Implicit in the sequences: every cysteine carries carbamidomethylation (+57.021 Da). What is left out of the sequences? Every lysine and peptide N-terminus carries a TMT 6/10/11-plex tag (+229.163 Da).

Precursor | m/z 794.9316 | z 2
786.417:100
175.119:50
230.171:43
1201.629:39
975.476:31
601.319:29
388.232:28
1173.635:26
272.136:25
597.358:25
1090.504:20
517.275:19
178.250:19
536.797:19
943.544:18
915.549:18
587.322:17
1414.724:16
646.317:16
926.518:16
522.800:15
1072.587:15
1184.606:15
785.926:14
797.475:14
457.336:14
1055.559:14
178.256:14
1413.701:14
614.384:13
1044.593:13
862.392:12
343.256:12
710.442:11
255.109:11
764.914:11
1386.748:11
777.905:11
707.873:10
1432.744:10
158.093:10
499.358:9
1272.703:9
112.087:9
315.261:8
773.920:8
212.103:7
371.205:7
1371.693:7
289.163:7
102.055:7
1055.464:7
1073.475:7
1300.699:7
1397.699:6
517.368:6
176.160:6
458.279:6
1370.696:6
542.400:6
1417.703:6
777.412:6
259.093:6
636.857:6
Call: IRDLSEEEVNR (99%)
Molecular formula: C63[13C]4H114N19[15N]O24
Theoretical neutral mass: 1587.8419 Da
Precursor mass error: +4.2 ppm
Matched intensity: 75%
Bonds covered: 9 of 10
Species: Desulfitobacterium hafniense
Observed mass: 1587.849 Da
Fragment matches: precursor-NH3++ = 786.417 | y1+ = 175.119 | whole tag = 230.171 | b8+ = 1201.629 | y8+ = 975.476 | b8++ = 601.319 | y3+ = 388.232 | a8+ = 1173.635 | y2-NH3+ = 272.136 | b3-NH3+ = 597.358 | y9+ = 1090.504 | y4+ = 517.275 | b7++ = 536.797 | b6+ = 943.544 | a6+ = 915.549 | y5+ = 646.317 | b6-NH3+ = 926.518 | b7+ = 1072.587 | b8-NH3+ = 1184.606 | precursor-H2O++ = 785.926 | b5-NH3+ = 797.475 | b7-NH3+ = 1055.559 | b3+ = 614.384 | a7+ = 1044.593 | y7+ = 862.392 | b1+ = 343.256 | b4-NH3+ = 710.442 | b10++ = 707.873 | y1-NH3+ = 158.093 | b2+ = 499.358 | a9+ = 1272.703 | imm(R-NH3) = 112.087 | a1+ = 315.261 | y3-NH3+ = 371.205 | y2+ = 289.163 | imm(E) = 102.055 | y9-NH3+ = 1073.475 | b9+ = 1300.699 | internal EE = 259.093

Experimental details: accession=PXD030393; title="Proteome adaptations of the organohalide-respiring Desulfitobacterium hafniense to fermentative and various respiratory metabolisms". Sample species: Desulfitobacterium hafniense DCB-2. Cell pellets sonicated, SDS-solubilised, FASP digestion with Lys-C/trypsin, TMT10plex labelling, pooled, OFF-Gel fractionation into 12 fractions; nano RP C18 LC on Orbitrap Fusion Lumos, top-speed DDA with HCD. Experimental condition: strain: DCB-2; material: cells; extract: OFF-Gel peptide fraction; fraction: 01. The enzyme used for digestion was trypsin. Setup: Orbitrap Fusion Lumos, HCD.